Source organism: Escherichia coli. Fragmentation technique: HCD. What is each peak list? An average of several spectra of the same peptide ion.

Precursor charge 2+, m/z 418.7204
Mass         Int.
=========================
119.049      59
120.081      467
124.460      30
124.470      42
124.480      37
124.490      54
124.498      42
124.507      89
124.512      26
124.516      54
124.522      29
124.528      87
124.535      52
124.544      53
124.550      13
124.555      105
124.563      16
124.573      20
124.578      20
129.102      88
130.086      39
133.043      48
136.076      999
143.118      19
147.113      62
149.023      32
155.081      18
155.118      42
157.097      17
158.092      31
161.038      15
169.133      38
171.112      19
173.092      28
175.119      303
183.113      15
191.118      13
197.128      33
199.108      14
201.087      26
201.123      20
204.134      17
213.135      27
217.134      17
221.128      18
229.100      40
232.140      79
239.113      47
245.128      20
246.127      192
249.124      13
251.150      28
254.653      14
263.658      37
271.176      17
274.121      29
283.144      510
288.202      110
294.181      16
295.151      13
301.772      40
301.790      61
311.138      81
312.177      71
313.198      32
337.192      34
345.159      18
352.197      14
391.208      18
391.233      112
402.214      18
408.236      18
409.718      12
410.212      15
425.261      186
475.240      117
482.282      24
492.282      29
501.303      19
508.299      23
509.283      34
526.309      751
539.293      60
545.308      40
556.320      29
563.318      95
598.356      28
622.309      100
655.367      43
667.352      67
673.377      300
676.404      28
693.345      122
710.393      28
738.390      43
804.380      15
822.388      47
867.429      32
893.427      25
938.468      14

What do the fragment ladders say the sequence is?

With m/z 418.7204 and charge 2+, the precursor has a neutral mass of 835.426 Da.

The y ladder begins at 19.018 (water plus a proton) and is read from the C-terminus:
y1 147.113: +128.095 = K
y2 294.181: +147.068 = F
y3 391.233: +97.052 = P
y4 492.282: +101.049 = T
y5 563.318: +71.036 = A
y6 676.404: +113.086 = L/I
Intact peptide (MH+) less the final y ion: 160.03 = a gap that may be C + G (this step gives no order)

From a start of one proton (1.007), the b ions read from the N-terminal end:
b2 274.121: +273.114 = a gap that may be S + W (this step gives no order)
b3 345.159: +71.038 = A

From these steps alone: [160.03]LATPFK. I and L are not distinguished.

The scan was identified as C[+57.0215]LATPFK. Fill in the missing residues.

160.03 = C[+57.0215] (calculated 160.031)
Calculated mass 835.426 Da; observed 835.426 Da.

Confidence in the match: 0.99
Fragment ions: y1 +K = 147.113 | y2 +F = 294.181 | y3 +P = 391.233 | y4 +T = 492.282 | y5 +A = 563.318 | y6 +L = 676.404 | b2 +C[+57.0215]L = 274.121 | b3 +A = 345.159 | y1-H2O = 129.102 | y1-NH3 = 130.086 | y5-H2O = 545.308 | a1 = 133.043 | a2 = 246.127 | prec-H2O(2+) = 409.718 | imm F = 120.081